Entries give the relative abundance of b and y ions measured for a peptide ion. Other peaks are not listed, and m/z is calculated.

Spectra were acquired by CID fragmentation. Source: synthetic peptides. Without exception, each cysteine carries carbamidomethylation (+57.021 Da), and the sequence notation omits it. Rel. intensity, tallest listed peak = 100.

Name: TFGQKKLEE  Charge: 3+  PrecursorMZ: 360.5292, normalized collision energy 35
m/z=148.06, I=3 y1
m/z=249.12, I=9 b2
m/z=277.10, I=1 y2
m/z=281.65, I=1 b5^2+
m/z=306.14, I=1 b3
m/z=323.69, I=1 y5^2+
m/z=345.70, I=3 b6^2+
m/z=387.72, I=1 y6^2+
m/z=390.19, I=1 y3
m/z=402.24, I=1 b7^2+
m/z=416.23, I=100 y7^2+
m/z=434.20, I=1 b4
m/z=466.76, I=4 b8^2+
m/z=489.77, I=60 y8^2+
m/z=518.28, I=1 y4
m/z=562.30, I=1 b5
m/z=646.38, I=1 y5
m/z=690.39, I=1 b6
m/z=774.44, I=1 y6
m/z=803.48, I=1 b7
m/z=831.46, I=1 y7

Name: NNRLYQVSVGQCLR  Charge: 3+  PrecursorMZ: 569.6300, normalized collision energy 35
m/z=175.12, I=3 y1
m/z=229.09, I=1 b2
m/z=288.20, I=5 y2
m/z=288.65, I=5 y4^2+
m/z=317.16, I=4 y5^2+
m/z=331.17, I=1 b5^2+
m/z=366.69, I=9 y6^2+
m/z=385.19, I=1 b3
m/z=395.20, I=8 b6^2+
m/z=410.21, I=10 y7^2+
m/z=444.74, I=15 b7^2+
m/z=448.23, I=9 y3
m/z=459.74, I=4 y8^2+
m/z=488.25, I=24 b8^2+
m/z=498.28, I=2 b4
m/z=523.77, I=9 y9^2+
m/z=537.79, I=49 b9^2+
m/z=576.29, I=15 y4
m/z=605.31, I=1 y10^2+
m/z=630.33, I=9 b11^2+
m/z=633.31, I=100 y5
m/z=661.34, I=4 b5
m/z=710.34, I=9 b12^2+
m/z=732.38, I=22 y6
m/z=739.90, I=1 y12^2+
m/z=766.89, I=19 b13^2+
m/z=789.40, I=7 b6
m/z=796.92, I=1 y13^2+
m/z=819.41, I=18 y7
m/z=888.47, I=7 b7
m/z=918.48, I=4 y8
m/z=975.50, I=5 b8
m/z=1046.54, I=1 y9
m/z=1074.57, I=2 b9
m/z=1131.59, I=1 b10
m/z=1259.65, I=1 b11

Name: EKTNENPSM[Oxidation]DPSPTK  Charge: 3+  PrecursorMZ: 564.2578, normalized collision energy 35
m/z=248.16, I=1 y2
m/z=258.14, I=1 b2
m/z=265.15, I=4 y5^2+
m/z=322.67, I=3 y6^2+
m/z=345.21, I=8 y3
m/z=358.66, I=2 b6^2+
m/z=359.19, I=2 b3
m/z=396.18, I=8 y7^2+
m/z=407.19, I=1 b7^2+
m/z=450.71, I=17 b8^2+
m/z=473.24, I=1 b4
m/z=488.23, I=100 y9^2+
m/z=524.22, I=9 b9^2+
m/z=529.30, I=45 y5
m/z=545.25, I=60 y10^2+
m/z=581.74, I=13 b10^2+
m/z=602.28, I=7 b5
m/z=609.77, I=1 y11^2+
m/z=630.26, I=1 b11^2+
m/z=644.33, I=32 y6
m/z=666.79, I=4 y12^2+
m/z=673.78, I=6 b12^2+
m/z=716.32, I=25 b6
m/z=717.31, I=19 y13^2+
m/z=722.31, I=1 b13^2+
m/z=772.83, I=8 b14^2+
m/z=781.36, I=1 y14^2+
m/z=791.36, I=48 y7
m/z=813.37, I=1 b7
m/z=878.39, I=6 y8
m/z=900.41, I=2 b8
m/z=975.45, I=13 y9
m/z=1047.44, I=1 b9
m/z=1089.49, I=1 y10
m/z=1162.47, I=1 b10

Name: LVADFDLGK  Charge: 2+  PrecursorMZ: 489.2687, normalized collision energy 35
m/z=147.11, I=1 y1
m/z=204.13, I=1 y2
m/z=213.16, I=22 b2
m/z=284.20, I=2 b3
m/z=290.16, I=1 y5^2+
m/z=317.22, I=1 y3
m/z=383.19, I=1 y7^2+
m/z=399.22, I=2 b4
m/z=432.25, I=1 y4
m/z=432.73, I=2 y8^2+
m/z=546.29, I=1 b5
m/z=579.31, I=3 y5
m/z=661.32, I=1 b6
m/z=694.34, I=7 y6
m/z=765.38, I=100 y7
m/z=774.40, I=1 b7
m/z=831.42, I=1 b8
m/z=864.45, I=2 y8

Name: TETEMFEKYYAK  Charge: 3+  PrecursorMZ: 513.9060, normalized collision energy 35
m/z=147.11, I=1 y1
m/z=191.11, I=1 y3^2+
m/z=218.15, I=2 y2
m/z=231.10, I=100 b2
m/z=272.64, I=2 y4^2+
m/z=332.15, I=4 b3
m/z=336.69, I=5 y5^2+
m/z=381.21, I=4 y3
m/z=401.21, I=4 y6^2+
m/z=461.19, I=4 b4
m/z=474.74, I=12 y7^2+
m/z=540.27, I=48 y8^2+
m/z=544.28, I=12 y4
m/z=580.25, I=1 b9^2+
m/z=592.23, I=2 b5
m/z=604.79, I=24 y9^2+
m/z=661.78, I=2 b10^2+
m/z=672.37, I=7 y5
m/z=697.30, I=7 b11^2+
m/z=719.83, I=61 y11^2+
m/z=801.41, I=4 y6
m/z=868.34, I=1 b7
m/z=948.48, I=2 y7
m/z=996.43, I=1 b8
m/z=1079.52, I=3 y8
m/z=1159.50, I=1 b9
m/z=1322.56, I=1 b10

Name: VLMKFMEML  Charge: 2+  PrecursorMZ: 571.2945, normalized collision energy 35
m/z=213.16, I=22 b2
m/z=263.14, I=20 y2
m/z=310.19, I=1 b5^2+
m/z=344.20, I=7 b3
m/z=375.71, I=1 b6^2+
m/z=392.18, I=12 y3
m/z=399.70, I=1 y6^2+
m/z=440.23, I=100 b7^2+
m/z=472.30, I=11 b4
m/z=505.75, I=94 b8^2+
m/z=521.76, I=5 y8^2+
m/z=523.23, I=5 y4
m/z=619.36, I=2 b5
m/z=670.29, I=10 y5
m/z=750.40, I=22 b6
m/z=798.39, I=19 y6
m/z=879.45, I=74 b7
m/z=929.43, I=79 y7
m/z=1010.49, I=66 b8
m/z=1042.51, I=4 y8

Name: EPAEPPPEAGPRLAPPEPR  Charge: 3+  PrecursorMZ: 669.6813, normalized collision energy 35
m/z=201.11, I=4 y3^2+
m/z=227.10, I=1 b2
m/z=272.17, I=2 y2
m/z=298.14, I=1 b3
m/z=298.16, I=1 y5^2+
m/z=390.22, I=1 y7^2+
m/z=401.21, I=1 y3
m/z=427.18, I=2 b4
m/z=468.27, I=1 y8^2+
m/z=498.27, I=1 y4
m/z=516.80, I=1 y9^2+
m/z=524.24, I=1 b5
m/z=545.31, I=1 y10^2+
m/z=580.83, I=2 y11^2+
m/z=595.32, I=2 y5
m/z=645.35, I=1 y12^2+
m/z=693.88, I=2 y13^2+
m/z=718.34, I=1 b7
m/z=742.40, I=6 y14^2+
m/z=779.44, I=1 y7
m/z=790.93, I=100 y15^2+
m/z=847.38, I=1 b8
m/z=855.45, I=1 y16^2+
m/z=868.44, I=2 b17^2+
m/z=890.97, I=2 y17^2+
m/z=916.96, I=1 b18^2+
m/z=918.42, I=1 b9
m/z=935.54, I=1 y8
m/z=1032.59, I=1 y9
m/z=1072.49, I=1 b11
m/z=1089.62, I=1 y10
m/z=1160.65, I=1 y11
m/z=1228.60, I=1 b12
m/z=1412.72, I=1 b14